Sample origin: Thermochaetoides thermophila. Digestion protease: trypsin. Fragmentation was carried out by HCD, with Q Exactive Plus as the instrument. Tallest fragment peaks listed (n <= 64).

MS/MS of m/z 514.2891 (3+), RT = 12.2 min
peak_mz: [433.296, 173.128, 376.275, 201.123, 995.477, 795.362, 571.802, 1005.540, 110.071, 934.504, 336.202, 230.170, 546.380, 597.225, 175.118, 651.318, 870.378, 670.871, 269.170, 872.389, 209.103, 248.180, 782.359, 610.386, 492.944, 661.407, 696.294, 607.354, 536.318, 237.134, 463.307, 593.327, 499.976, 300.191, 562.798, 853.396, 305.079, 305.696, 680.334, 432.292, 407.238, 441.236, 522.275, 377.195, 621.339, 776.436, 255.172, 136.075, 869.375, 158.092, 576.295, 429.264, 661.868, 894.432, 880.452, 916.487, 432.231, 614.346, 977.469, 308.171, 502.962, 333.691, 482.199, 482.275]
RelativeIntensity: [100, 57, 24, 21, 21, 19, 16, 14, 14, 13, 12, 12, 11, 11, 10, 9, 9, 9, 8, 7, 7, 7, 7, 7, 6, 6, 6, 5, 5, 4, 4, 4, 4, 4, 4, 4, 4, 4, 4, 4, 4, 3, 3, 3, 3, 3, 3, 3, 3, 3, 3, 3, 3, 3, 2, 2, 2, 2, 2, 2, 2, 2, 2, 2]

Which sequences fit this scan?
TVVVHAGTDDLGK[TMT6plex]
Certainty: 0.99

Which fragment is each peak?
imm H (110.071), a2 (173.128), b2 (201.123), internal HA (209.103), cleaved tag (230.170), internal VH (237.134), b3 (300.191), internal VHA (308.171), internal VVH (336.202), y1 (376.275), internal VVHA (407.238), y2 (433.296), b5 (536.318), y3 (546.380), y9-H2O++ (562.798), y9++ (571.802), b6 (607.354), y10++ (621.339), y4 (661.407), y11-H2O++ (661.868), y11++ (670.871), y5 (776.436), b9 (880.452), y7-H2O (916.487), y7 (934.504), b10-H2O (977.469), b10 (995.477), y8 (1005.540)